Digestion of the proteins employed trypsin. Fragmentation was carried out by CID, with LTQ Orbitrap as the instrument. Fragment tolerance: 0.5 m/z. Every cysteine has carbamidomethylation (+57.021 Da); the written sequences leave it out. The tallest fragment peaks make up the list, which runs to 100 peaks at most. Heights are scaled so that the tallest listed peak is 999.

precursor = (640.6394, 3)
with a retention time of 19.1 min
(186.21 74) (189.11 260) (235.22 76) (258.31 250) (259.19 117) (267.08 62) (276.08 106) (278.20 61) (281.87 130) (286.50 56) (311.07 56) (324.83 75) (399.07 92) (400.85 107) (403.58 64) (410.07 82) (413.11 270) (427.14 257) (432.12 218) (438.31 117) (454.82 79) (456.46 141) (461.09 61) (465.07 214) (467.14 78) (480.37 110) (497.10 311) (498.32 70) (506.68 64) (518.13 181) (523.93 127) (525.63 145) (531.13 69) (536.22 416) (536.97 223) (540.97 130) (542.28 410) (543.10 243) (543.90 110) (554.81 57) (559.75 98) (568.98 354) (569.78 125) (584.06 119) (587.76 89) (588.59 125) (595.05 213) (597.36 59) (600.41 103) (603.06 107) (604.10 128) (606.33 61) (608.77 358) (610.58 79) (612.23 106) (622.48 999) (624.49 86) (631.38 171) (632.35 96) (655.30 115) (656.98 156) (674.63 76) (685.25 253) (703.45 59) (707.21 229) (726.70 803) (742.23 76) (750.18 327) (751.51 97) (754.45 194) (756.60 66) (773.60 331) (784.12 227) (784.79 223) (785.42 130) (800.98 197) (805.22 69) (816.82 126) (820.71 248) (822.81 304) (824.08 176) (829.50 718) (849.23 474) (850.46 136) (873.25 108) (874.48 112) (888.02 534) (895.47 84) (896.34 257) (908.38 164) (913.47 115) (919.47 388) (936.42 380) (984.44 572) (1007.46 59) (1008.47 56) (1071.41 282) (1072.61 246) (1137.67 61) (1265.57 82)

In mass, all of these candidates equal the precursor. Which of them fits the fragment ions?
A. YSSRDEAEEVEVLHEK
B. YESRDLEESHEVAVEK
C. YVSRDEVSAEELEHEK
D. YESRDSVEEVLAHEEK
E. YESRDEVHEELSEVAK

Answer: C

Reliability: 99%
Explained peaks:
y_2 +EK 276.08
y_3 +H 413.11
y_4 +E 542.28
y_5 +L 655.30
y_6 +E 784.12
y_7 +E 913.47
y_8 +A 984.44
y_9 +S 1071.41
y_9^2 536.22
y_14^2 829.50
b_5^2 311.07
b_6 +E 750.18
b_7 +V 849.23
b_8 +S 936.42
b_9 +A 1007.46
b_10^2 +E 568.98
b_11 +E 1265.57
b_13^2 +LE 754.45
b_14^2 +H 822.81
y_7-17 896.34
b_5-17 604.10
b_10-18^2 559.75
a_2 235.22